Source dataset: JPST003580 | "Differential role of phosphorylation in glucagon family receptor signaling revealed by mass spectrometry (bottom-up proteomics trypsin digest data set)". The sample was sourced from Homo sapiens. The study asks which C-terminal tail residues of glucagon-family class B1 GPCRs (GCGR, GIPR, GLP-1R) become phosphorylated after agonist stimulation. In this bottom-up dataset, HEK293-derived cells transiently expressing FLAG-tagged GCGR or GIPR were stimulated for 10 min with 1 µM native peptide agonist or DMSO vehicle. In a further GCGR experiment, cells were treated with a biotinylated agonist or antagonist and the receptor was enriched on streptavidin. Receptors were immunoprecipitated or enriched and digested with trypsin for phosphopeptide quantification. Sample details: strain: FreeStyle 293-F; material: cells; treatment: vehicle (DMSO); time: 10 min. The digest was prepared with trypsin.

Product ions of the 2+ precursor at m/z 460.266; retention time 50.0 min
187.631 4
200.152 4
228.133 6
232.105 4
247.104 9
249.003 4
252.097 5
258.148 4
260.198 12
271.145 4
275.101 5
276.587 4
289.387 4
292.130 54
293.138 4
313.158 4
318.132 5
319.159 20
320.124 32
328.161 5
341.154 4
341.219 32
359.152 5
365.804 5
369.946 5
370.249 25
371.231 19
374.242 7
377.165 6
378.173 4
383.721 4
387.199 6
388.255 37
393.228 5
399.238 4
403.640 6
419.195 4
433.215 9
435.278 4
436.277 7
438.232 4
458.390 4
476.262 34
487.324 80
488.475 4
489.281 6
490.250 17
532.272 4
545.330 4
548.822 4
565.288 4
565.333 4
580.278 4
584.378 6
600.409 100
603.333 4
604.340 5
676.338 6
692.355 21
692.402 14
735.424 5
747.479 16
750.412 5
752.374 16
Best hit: (cam)-DFLVQIK, 85%
Mods: carbamidomethylation on the N-terminus
Calculated monoisotopic mass: 918.5175 Da
Share of listed intensity explained: 54%
Bond coverage: 5 of 6
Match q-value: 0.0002
Source protein: Exportin-1 (XPO1, O14980)
Observed mass: 918.517 Da
Residues whose order the peaks leave open: I6-K7
Assigned peaks: 260.198 (y2); 388.255 (y3); 487.324 (y4); 600.409 (y5); 747.479 (y6); 374.242 (y6 2+); 320.124 (b2); 433.215 (b3); 532.272 (b4); 371.231 (y3-NH3); 292.130 (a2); 228.133 (int(VQ)); 341.219 (int(LVQ))